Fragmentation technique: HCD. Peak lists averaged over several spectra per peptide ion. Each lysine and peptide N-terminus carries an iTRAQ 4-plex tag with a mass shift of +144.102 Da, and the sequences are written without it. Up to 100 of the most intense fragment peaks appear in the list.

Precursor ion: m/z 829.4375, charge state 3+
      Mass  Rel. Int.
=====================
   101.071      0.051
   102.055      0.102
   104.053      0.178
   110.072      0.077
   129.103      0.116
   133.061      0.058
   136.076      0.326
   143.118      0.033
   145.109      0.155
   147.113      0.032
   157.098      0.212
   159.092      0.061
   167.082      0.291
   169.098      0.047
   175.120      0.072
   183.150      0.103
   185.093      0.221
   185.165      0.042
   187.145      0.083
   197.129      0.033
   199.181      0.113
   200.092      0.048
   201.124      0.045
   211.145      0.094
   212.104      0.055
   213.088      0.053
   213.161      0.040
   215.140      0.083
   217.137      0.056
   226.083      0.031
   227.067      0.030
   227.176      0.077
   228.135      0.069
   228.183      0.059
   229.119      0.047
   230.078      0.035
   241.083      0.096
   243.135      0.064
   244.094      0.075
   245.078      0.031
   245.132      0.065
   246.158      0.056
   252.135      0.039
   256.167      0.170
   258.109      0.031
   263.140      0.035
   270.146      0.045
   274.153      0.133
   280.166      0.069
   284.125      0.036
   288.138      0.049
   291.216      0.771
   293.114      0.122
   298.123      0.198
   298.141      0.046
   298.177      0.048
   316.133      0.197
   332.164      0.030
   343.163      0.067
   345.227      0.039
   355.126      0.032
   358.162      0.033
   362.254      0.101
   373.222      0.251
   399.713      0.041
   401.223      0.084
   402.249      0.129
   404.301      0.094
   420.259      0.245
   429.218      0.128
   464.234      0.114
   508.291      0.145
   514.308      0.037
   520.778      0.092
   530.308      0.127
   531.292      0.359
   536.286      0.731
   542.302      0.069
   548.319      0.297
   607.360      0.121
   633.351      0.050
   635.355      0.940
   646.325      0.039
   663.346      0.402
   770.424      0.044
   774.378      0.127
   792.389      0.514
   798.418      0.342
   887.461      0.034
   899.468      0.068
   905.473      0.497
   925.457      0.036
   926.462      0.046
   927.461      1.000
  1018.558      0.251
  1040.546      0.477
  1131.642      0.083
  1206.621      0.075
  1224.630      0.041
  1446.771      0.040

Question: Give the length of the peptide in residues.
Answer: 18 amino acid residues.

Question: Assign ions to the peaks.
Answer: 101.071 is immonium Q | 102.055 is immonium E | 104.053 is immonium M | 136.076 is immonium Y | 145.109 is cleaved tag | 157.098 is int PS-CO | 167.082 is int PS-H2O | 183.150 is int LP-CO | 185.093 is int PS | 199.181 is int LL-CO | 211.145 is int LP | 215.140 is int EL-CO | 217.137 is int ML-CO | 227.067 is int ED-H2O | 227.176 is int LL | 243.135 is int EL | 244.094 is int DQ | 245.078 is int ED | 245.132 is int ML | 246.158 is a1 | 258.109 is int QE | 263.140 is int VY | 274.153 is b1 | 280.166 is int LPS-H2O | 291.216 is y1 | 293.114 is int YE | 298.123 is int PSM-H2O | 298.177 is int LPS | 316.133 is int PSM | 332.164 is int SML | 345.227 is a2 | 358.162 is int IED | 373.222 is b2 | 402.249 is y2-H2O | 420.259 is y2 | 429.218 is int LPSM | 508.291 is a3 | 530.308 is y3-H2O | 531.292 is y3-NH3 | 536.286 is b3 | 542.302 is int PSMLL | 548.319 is y3 | 607.360 is a4 | 635.355 is b4 | 646.325 is y4-NH3 | 663.346 is y4 | 770.424 is a5 | 774.378 is y5-H2O | 792.389 is y5 | 798.418 is b5 | 887.461 is y6-H2O | 899.468 is a6 | 905.473 is y6 | 927.461 is b6 | 1018.558 is y7 | 1040.546 is b7 | 1131.642 is y8 | 1206.621 is b9-H2O | 1224.630 is b9 | 1446.771 is y11

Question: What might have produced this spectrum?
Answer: EVYVYELPSMLLIEDQEK
Chance of being right: 99%

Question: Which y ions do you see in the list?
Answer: y1, y2, y3, y4, y5, y6, y7, y8 and y11.

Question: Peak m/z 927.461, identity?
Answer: You are looking at b6 at m/z 927.461, which corresponds to the first 6 residues (EVYVYE), charge 1+.